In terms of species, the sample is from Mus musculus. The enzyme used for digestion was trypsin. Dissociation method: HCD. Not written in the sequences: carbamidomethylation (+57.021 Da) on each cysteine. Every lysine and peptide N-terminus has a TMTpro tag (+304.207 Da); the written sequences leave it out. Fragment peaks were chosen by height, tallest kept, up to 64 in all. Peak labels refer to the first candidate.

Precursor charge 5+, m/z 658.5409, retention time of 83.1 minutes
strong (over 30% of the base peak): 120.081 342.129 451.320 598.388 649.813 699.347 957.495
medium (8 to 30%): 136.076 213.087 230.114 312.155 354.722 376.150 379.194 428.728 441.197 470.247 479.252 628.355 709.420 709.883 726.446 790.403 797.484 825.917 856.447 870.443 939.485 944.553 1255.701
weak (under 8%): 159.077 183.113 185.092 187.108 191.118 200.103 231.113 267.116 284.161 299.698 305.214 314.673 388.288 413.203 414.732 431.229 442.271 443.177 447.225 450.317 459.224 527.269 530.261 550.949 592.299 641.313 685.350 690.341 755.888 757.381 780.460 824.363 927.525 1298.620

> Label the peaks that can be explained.
120.081  Imm-F
136.076  Imm-Y
159.077  internal-SA
185.092  internal-PD-CO
200.103  internal-AQ
213.087  internal-PD
230.114  internal-SAA
299.698  y2^2+
305.214  whole tag
312.155  internal-PDV
314.673  b3^2+
342.129  internal-PED
376.150  internal-YPD
379.194  b4^2+
428.728  b5^2+
441.197  internal-PEDV
442.271  b1
443.177  internal-TPED
451.320  y1
459.224  internal-PDVF
470.247  b6-H2O^2+
479.252  b6^2+
530.261  internal-PDVFA
592.299  b8^2+
598.388  y2
628.355  y8^2+
641.313  internal-PEDVLS
649.813  b9^2+
690.341  b10-H2O^2+
699.347  b10^2+
709.420  y3-NH3
709.883  y9^2+
726.446  y3
755.888  b11^2+
757.381  b4
780.460  y4-NH3
790.403  b12-H2O^2+
797.484  y4
825.917  b13-H2O^2+
856.447  b5
870.443  b14^2+
927.525  y5-NH3
939.485  b6-H2O
944.553  y5
957.495  b6
1255.701  y8
1298.620  b9

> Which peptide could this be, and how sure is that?
1. HGEEVTPEDVLSAAMYPDVFAQFK (confident, 99%)

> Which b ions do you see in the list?
b1, b3, b4, b5, b6, b8, b9, b10, b11 and b14.

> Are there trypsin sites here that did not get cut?
None were missed.

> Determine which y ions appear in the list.
y1, y2, y3, y4, y5, y8 and y9.

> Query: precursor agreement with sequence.
With a calculated m/z of 658.5407, the error comes to +0.4 ppm.